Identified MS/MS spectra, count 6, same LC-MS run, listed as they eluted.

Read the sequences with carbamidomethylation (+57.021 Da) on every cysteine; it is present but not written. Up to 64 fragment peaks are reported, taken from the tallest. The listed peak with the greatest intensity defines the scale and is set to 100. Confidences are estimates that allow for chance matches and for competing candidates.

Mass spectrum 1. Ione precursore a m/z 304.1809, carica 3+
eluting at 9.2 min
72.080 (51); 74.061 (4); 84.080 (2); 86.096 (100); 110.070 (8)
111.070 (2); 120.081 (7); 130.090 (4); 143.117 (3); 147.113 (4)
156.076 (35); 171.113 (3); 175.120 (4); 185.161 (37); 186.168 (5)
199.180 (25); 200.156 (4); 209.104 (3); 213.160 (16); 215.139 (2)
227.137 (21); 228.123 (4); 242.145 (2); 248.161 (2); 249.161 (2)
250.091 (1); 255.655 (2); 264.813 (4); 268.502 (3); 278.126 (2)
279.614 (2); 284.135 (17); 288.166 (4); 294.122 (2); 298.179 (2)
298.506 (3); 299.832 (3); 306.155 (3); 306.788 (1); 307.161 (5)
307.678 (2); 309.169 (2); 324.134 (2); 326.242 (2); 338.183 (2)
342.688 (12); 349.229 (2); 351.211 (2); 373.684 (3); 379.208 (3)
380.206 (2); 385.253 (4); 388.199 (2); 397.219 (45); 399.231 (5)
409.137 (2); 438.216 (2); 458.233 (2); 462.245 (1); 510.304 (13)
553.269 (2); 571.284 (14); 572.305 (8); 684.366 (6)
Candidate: LLIGEHTK (0.90)
Matched intensity: 35%
Matched peaks: y1++ = 74.061; Imm-K-NH3 = 84.080; Imm-L/I = 86.096; Imm-H = 110.070; y1+ = 147.113; a2+ = 199.180; y2+ = 248.161; precursor-H2O+++ = 298.179; precursor-NH3+++ = 298.506; y6++ = 342.688; y7++ = 399.231; y5-H2O+ = 553.269; y5+ = 571.284; y6+ = 684.366

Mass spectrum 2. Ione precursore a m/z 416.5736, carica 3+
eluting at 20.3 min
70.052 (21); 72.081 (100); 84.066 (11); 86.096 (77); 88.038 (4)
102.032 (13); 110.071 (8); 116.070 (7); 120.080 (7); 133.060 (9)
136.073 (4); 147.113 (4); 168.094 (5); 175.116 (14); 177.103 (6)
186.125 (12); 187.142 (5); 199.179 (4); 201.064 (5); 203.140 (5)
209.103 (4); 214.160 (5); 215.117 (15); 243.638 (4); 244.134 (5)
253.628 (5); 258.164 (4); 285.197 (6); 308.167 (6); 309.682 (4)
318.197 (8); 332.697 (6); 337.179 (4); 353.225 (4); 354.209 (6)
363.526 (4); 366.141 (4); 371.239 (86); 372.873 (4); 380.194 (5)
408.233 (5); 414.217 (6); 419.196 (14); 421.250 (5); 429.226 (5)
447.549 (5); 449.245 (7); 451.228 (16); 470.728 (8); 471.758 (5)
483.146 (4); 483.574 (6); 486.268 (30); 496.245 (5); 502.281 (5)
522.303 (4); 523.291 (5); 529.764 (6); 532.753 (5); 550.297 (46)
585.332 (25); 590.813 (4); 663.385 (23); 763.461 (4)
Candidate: LEHAVIVDPVR (0.99)
Matched intensity: 61%
Matched peaks: Imm-V = 72.081; Imm-L/I = 86.096; Imm-D = 88.038; Imm-H = 110.071; y1+ = 175.116; y3++ = 186.125; int(HA) = 209.103; y4++ = 243.638; y3-NH3+ = 354.209; y3+ = 371.239; b3+ = 380.194; b4+ = 451.228; y4+ = 486.268; a5+ = 522.303; b5+ = 550.297; y5+ = 585.332; b6+ = 663.385

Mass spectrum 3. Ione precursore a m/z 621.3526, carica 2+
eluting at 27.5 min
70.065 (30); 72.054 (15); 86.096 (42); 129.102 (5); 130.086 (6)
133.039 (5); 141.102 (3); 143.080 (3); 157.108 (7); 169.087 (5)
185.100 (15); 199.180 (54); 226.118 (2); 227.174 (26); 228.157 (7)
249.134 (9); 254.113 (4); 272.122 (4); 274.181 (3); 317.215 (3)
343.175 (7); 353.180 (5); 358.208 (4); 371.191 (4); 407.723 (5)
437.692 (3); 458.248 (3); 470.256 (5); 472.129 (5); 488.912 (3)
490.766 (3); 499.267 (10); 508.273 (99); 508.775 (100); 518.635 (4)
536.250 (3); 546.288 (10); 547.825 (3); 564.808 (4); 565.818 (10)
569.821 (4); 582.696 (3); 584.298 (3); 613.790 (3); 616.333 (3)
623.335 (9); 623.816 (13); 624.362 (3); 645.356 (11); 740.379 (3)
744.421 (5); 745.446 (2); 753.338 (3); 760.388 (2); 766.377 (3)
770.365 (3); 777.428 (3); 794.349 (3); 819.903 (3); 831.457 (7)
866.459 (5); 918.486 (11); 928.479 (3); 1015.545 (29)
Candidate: ILPSSVVNDAVK (0.99)
Matched intensity: 71%
Matched peaks: Imm-P = 70.065; Imm-L/I = 86.096; y1-H2O+ = 129.102; y1-NH3+ = 130.086; a2+ = 199.180; b2+ = 227.174; int(PSS-H2O) = 254.113; int(PSS) = 272.122; y3+ = 317.215; int(PSSV) = 371.191; y8-NH3++ = 407.723; int(PSSVV) = 470.256; y10-H2O++ = 499.267; y10++ = 508.273; y10++ 13C = 508.775; y5+ = 546.288; y11++ = 564.808; int(PSSVVN) = 584.298; y6+ = 645.356; y7+ = 744.421; y8+ = 831.457; y9+ = 918.486; y10+ = 1015.545

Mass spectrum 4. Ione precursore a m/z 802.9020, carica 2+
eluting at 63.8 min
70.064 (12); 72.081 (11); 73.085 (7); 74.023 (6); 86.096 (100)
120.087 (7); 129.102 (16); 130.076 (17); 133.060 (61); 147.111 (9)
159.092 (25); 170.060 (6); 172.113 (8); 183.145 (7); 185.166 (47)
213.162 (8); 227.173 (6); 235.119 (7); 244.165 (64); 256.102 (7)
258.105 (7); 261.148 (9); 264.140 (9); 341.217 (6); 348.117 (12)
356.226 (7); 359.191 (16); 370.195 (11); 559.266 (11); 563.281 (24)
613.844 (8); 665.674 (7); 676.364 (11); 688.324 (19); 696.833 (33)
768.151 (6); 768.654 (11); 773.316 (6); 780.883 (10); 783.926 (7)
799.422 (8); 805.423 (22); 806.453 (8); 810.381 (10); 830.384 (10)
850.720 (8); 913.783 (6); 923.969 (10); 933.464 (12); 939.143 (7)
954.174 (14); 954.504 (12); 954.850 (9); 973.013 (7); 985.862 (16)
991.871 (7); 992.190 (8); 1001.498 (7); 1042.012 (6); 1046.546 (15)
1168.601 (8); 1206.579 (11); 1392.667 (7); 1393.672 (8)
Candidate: IVWCLEQLGFDPK (0.99)
Matched intensity: 52%
Matched peaks: Imm-P = 70.064; Imm-V = 72.081; Imm-L/I = 86.096; y1-H2O+ = 129.102; y1+ = 147.111; Imm-W = 159.092; a2+ = 185.166; b2+ = 213.162; y2+ = 244.165; int(EQ) = 258.105; y3+ = 359.191; b4+ = 559.266; y5+ = 563.281; y6+ = 676.364; y11-NH3++ = 688.324; y11++ = 696.833; y8+ = 933.464; y9+ = 1046.546; y10+ = 1206.579; y11+ = 1392.667; y11+ 13C = 1393.672

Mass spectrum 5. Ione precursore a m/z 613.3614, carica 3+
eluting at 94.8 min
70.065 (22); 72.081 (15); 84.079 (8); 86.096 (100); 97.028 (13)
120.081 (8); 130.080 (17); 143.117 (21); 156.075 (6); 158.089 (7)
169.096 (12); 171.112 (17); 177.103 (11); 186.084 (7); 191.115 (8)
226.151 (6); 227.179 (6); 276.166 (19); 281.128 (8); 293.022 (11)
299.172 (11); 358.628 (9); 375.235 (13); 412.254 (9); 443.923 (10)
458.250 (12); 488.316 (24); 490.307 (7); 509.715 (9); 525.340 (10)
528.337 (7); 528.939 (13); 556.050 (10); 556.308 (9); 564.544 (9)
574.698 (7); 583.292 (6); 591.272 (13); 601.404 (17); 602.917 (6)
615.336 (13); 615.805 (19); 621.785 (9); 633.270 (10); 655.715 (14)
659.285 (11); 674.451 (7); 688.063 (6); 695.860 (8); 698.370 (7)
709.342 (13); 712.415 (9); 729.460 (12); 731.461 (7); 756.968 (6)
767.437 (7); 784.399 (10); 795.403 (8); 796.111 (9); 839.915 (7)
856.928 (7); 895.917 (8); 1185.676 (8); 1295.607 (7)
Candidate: GLQLLQDLDLGALLVTR (0.99)
Matched intensity: 38%
Matched peaks: Imm-V = 72.081; Imm-L/I = 86.096; a2+ = 143.117; y1-NH3+ = 158.089; b2+ = 171.112; y2+ = 276.166; b3+ = 299.172; y3+ = 375.235; b4+ = 412.254; y4+ = 488.316; b5+ = 525.340; y5+ = 601.404; y7+ = 729.460; y11+ = 1185.676

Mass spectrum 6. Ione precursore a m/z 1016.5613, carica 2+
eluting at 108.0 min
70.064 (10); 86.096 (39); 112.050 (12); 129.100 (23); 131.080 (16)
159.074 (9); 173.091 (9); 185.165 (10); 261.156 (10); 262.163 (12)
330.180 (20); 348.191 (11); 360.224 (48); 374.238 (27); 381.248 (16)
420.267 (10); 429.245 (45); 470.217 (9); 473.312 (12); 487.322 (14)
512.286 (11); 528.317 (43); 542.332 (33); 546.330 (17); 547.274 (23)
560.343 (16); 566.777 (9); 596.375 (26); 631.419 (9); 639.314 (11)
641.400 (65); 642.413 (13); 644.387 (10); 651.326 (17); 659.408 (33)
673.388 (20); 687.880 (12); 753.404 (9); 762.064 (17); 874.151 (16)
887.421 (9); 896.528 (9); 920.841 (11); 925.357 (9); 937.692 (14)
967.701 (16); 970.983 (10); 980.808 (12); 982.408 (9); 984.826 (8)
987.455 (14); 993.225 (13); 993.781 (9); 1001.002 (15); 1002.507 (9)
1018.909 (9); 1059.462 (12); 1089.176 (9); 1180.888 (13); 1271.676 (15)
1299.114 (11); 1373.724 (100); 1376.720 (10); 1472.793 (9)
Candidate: VLFISVPFEEVVGEILNK (0.90)
Matched intensity: 45%
Matched peaks: Imm-P = 70.064; Imm-L/I = 86.096; y1-H2O+ = 129.100; a2+ = 185.165; y2+ = 261.156; int(FIS-H2O) = 330.180; int(FIS) = 348.191; b3+ = 360.224; y3+ = 374.238; b4+ = 473.312; y4+ = 487.322; b5-H2O+ = 542.332; b5+ = 560.343; a6+ = 631.419; b6-H2O+ = 641.400; b6+ = 659.408; y6+ = 673.388; y12+ = 1373.724; y13+ = 1472.793

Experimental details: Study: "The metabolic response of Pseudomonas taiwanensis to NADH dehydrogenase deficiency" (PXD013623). The sample derives from Pseudomonas taiwanensis. Cells sampled at OD600 0.5, 2.5 and after glucose depletion; proteins extracted from biomass and prepared for shotgun proteomics by a published protocol; LC-MS on an Agilent 6550 iFunnel Q-TOF. Experimental condition: strain: VLB120; material: cells. Proteins were cut into peptides with trypsin. The spectra were recorded on 6550 iFunnel Q-TOF LC/MS.